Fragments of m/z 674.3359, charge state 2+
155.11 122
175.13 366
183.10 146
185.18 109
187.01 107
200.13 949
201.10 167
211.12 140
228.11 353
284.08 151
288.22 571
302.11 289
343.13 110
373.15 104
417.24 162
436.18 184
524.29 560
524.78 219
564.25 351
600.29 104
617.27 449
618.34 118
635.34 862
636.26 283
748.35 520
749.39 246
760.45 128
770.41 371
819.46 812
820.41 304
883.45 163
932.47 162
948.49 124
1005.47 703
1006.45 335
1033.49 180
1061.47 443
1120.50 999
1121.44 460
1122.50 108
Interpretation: NLN(+0.98)GEAIAQFNR (prob. 99%)
Modified residues: deamidation on N3; Formula: C57H90N18O20; Theoretical neutral mass: 1346.6579 Da; Precursor mass error: -0.5 ppm; Share of listed intensity explained: 66%; Bond coverage: 9 of 11; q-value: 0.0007; Protein match: Caffeoyl-CoA O-methyltransferase (Tery_2976, Q110E0); Location: 240-251; Order taken from the database: N1-L2, F10-N11
Marked peaks: y1 (175.13), a2 (200.13), b2-NH3 (211.12), b2 (228.11), b3 (343.13), y3 (436.18), y4 (564.25), b6 (600.29), y5-H2O or y11++ (617.27), y5 (635.34), y5 iso1 (636.26), y6 (748.35), y6 iso1 (749.39), y7 (819.46), y7 iso1 (820.41), y8 (948.49), y9 (1005.47), y9 iso1 (1006.45), y10 (1120.50), y10 iso1 (1121.44)

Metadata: The sample was prepared from Trichodesmium erythraeum IMS101. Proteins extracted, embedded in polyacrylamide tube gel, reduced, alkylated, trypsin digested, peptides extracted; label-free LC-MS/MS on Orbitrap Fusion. Experimental condition: strain: IMS101. Cleaved with trypsin. Mass spectrometer: Orbitrap Fusion. Fragment tolerance: 0.5 m/z.